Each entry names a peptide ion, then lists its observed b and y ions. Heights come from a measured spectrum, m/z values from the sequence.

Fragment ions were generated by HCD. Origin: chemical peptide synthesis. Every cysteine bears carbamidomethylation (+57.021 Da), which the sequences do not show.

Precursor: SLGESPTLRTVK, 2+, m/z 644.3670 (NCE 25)
[
201.123,0.33 b2
544.309,1.00 y10^2+
814.515,0.67 y7
901.547,0.67 y8
1087.611,0.67 y10
]

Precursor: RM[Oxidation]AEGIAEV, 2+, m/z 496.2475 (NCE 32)
[
118.086,0.33 y1
247.129,0.07 y2
281.126,0.03 b5^2+
304.144,0.02 b2
318.166,0.04 y3
337.668,0.04 b6^2+
373.187,0.05 b7^2+
375.181,0.02 b3
504.223,0.09 b4
561.245,0.50 b5
674.329,1.00 b6
745.366,0.99 b7
874.409,0.38 b8
]

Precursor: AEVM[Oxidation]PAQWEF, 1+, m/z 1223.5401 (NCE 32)
[
166.086,0.15 y1
201.087,0.27 b2
300.155,0.75 b3
447.191,0.79 b4
481.208,0.12 y3
544.244,0.12 b5
609.267,0.12 y4
615.281,0.29 b6
743.339,0.27 b7
777.357,1.00 y6
929.419,0.12 b8
]

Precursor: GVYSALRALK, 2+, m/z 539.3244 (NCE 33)
[
147.113,0.18 y1
157.097,0.18 b2
260.197,0.04 y2
320.160,0.08 b3
331.234,0.03 y3
336.232,0.02 y6^2+
379.748,0.10 y7^2+
407.193,0.02 b4
461.279,0.67 y8^2+
487.335,0.09 y4
510.814,0.04 y9^2+
591.314,0.03 b6
600.419,0.21 y5
671.456,0.40 y6
747.415,0.06 b7
758.488,1.00 y7
818.452,0.11 b8
921.552,0.84 y8
931.536,0.13 b9
]

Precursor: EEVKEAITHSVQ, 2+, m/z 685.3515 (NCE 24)
[
147.076,0.20 y1
246.145,0.07 y2
259.092,0.22 b2
333.177,0.07 y3
358.161,0.14 b3
470.236,0.15 y4
486.256,0.05 b4
506.775,0.07 y9^2+
519.267,0.27 b9^2+
556.309,0.42 y10^2+
562.783,0.90 b10^2+
571.283,0.30 y5
612.317,1.00 b11^2+
615.298,0.09 b5
620.830,0.09 y11^2+
684.367,0.10 y6
686.336,0.14 b6
755.405,0.14 y7
799.420,0.17 b7
884.447,0.20 y8
900.467,0.09 b8
1012.542,0.17 y9
1037.526,0.12 b9
1111.611,0.05 y10
1124.558,0.06 b10
1223.627,0.09 b11
]

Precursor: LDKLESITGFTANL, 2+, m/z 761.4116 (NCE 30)
[
132.102,0.09 y1
229.118,0.68 b2
246.145,1.00 y2
317.182,0.20 y3
357.213,0.17 b3
418.230,0.17 y4
470.297,0.34 b4
479.266,0.07 b9^2+
552.800,0.03 b10^2+
565.298,0.04 y5
599.340,0.63 b5
603.324,0.20 b11^2+
622.320,0.09 y6
638.843,0.06 b12^2+
686.372,0.31 b6
695.864,0.07 b13^2+
723.367,0.21 y7
799.456,0.47 b7
900.504,0.27 b8
957.525,0.26 b9
1104.594,0.36 b10
1205.641,0.17 b11
1276.678,0.21 b12
1293.705,0.03 y12
1390.721,0.05 b13
]

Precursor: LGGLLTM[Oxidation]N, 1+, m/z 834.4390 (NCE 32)
[
228.134,0.73 b3
280.096,0.70 y2
341.218,0.91 b4
381.144,1.00 y3
454.302,0.19 b5
494.228,0.24 y4
555.350,0.14 b6
]

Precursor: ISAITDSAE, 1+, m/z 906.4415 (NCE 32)
[
148.060,0.22 y1
201.123,0.15 b2
219.098,0.16 y2
272.160,1.00 b3
306.130,0.16 y3
385.245,0.18 b4
486.292,0.20 b5
522.204,0.40 y5
601.319,0.13 b6
635.288,0.09 y6
688.351,0.13 b7
]

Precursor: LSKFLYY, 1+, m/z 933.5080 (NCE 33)
[
201.123,0.05 b2
329.218,0.31 b3
345.145,0.20 y2
476.287,1.00 b4
589.371,0.44 b5
733.392,0.09 y5
752.434,0.26 b6
820.424,0.03 y6
]

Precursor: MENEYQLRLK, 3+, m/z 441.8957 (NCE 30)
[
147.113,0.25 y1
260.197,0.15 y2
261.090,0.35 b2
265.195,0.04 y4^2+
329.224,0.05 y5^2+
375.133,0.09 b3
410.756,0.33 y6^2+
416.298,0.45 y3
475.277,0.25 y7^2+
504.176,0.11 b4
529.382,0.84 y4
532.298,0.92 y8^2+
596.820,1.00 y9^2+
657.441,0.83 y5
667.239,0.02 b5
820.504,0.82 y6
949.547,0.23 y7
1063.589,0.01 y8
]

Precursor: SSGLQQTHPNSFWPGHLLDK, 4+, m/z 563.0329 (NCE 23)
[
147.113,0.06 y1
175.071,0.39 b2
232.093,0.11 b3
345.177,0.11 b4
390.224,0.28 y7^2+
550.279,0.17 y14^3+
592.965,0.11 y15^3+
635.652,0.44 y16^3+
673.346,0.17 y17^3+
682.388,0.06 y6
692.353,1.00 y18^3+
705.862,0.11 y12^2+
721.364,0.11 y19^3+
779.441,0.39 y7
952.974,0.06 y16^2+
]